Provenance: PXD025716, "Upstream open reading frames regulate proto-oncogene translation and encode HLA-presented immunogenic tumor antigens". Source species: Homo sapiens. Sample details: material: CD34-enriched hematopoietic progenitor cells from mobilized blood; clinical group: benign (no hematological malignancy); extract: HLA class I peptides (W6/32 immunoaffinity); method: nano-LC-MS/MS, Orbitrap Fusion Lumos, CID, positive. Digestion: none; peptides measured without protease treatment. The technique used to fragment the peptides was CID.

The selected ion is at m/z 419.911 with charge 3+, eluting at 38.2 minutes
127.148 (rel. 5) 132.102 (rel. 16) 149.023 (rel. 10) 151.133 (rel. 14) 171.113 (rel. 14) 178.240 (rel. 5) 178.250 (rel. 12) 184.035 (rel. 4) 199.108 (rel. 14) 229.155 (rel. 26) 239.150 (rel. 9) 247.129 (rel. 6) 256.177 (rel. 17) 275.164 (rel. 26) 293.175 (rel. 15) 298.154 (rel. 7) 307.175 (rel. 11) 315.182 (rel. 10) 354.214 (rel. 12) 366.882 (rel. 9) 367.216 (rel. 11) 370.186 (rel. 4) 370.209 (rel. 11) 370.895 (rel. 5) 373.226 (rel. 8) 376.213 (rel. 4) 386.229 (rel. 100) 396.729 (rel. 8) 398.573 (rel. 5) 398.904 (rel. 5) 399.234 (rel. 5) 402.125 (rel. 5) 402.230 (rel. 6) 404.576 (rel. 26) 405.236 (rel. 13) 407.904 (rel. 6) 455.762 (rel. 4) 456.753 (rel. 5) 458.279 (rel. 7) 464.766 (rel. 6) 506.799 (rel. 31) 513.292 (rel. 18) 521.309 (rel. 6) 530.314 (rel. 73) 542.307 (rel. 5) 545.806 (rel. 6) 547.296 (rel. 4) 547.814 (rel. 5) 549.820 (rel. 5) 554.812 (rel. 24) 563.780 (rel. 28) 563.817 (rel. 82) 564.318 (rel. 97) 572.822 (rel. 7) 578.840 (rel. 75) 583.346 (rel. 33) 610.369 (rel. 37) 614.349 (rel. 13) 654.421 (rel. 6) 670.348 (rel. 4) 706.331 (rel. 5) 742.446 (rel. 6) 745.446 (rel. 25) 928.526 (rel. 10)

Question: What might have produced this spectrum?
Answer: TPWKPSKSTLL
ID confidence: 0.99

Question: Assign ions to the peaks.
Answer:
mz,ion
132.10,y1
745.45,y7
373.23,y7^2
530.31,y9^2
578.84,y10^2
386.23,y10^3
199.11,b2
456.75,b8^2
563.82,b10^2
521.31,y9-H2O^2
554.81,b10-H2O^2
171.11,a2
614.35,internal PSKSTL
564.32,b10^2 iso1